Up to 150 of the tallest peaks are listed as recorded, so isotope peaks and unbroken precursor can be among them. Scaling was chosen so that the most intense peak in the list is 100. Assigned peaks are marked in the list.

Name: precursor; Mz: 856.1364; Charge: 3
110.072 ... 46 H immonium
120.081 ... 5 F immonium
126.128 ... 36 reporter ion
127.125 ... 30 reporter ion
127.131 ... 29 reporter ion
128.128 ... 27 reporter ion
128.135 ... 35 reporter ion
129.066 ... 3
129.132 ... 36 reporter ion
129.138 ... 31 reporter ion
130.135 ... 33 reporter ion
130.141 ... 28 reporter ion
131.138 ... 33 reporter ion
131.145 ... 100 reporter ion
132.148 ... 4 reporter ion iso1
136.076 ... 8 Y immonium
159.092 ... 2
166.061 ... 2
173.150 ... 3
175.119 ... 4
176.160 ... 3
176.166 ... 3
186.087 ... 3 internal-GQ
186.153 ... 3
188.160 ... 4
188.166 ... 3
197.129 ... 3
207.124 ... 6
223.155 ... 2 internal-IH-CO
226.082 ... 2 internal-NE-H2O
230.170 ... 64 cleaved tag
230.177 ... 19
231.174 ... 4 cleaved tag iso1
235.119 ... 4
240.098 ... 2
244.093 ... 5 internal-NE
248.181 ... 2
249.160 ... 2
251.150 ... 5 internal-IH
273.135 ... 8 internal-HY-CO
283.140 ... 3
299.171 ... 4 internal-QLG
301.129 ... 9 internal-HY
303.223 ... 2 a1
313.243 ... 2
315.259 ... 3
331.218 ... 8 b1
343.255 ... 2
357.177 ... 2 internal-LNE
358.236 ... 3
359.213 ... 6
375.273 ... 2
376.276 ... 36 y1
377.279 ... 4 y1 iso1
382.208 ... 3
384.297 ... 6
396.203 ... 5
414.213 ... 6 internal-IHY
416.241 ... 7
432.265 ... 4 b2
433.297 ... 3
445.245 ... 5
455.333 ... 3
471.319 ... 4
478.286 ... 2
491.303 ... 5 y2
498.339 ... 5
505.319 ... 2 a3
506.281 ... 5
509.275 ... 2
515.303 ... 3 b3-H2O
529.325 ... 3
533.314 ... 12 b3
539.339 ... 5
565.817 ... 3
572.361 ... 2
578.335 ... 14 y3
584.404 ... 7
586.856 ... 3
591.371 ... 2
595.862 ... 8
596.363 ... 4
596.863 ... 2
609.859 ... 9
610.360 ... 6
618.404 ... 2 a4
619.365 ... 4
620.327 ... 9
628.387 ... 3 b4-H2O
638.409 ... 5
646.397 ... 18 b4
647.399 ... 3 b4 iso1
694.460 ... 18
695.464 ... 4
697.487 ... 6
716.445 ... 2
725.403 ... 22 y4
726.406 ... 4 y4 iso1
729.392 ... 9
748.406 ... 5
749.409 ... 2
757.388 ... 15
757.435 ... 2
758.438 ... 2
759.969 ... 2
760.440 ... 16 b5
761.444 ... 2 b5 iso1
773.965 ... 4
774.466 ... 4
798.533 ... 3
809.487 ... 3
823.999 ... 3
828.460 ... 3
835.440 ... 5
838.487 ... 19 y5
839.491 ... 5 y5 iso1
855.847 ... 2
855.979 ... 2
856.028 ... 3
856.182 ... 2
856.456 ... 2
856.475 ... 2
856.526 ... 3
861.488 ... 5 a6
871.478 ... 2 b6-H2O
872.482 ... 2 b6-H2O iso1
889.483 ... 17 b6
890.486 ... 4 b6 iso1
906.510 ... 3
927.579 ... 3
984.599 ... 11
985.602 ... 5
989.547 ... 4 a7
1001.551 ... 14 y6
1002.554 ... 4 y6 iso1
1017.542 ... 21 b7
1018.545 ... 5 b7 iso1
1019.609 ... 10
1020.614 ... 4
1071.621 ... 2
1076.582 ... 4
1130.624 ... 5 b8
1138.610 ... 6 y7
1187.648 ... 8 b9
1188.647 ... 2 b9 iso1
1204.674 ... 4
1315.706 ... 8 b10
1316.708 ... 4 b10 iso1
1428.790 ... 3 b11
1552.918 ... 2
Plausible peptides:
1. [+229.1629]-TTTLNEQLGQIHYIFSDK[+229.1629] 0.99
PTMs: a TMT 6/10/11-plex tag on the N-terminus and a TMT 6/10/11-plex tag on K18; Cleavages seen: 17 of 17; Source protein: Phospholipid-transporting ATPase IC (ATP8B1, O43520); Protein's organism: Homo sapiens; Observed mass: 2565.387 Da; Order taken from the database: none

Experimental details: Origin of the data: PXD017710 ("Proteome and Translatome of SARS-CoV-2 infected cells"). The specimen is from Homo sapiens. Experimental condition: run type: fraction series; material: cells; fraction: 7. Proteolysis was carried out with trypsin. Acquisition details: instrument Q Exactive HF, fragmentation HCD.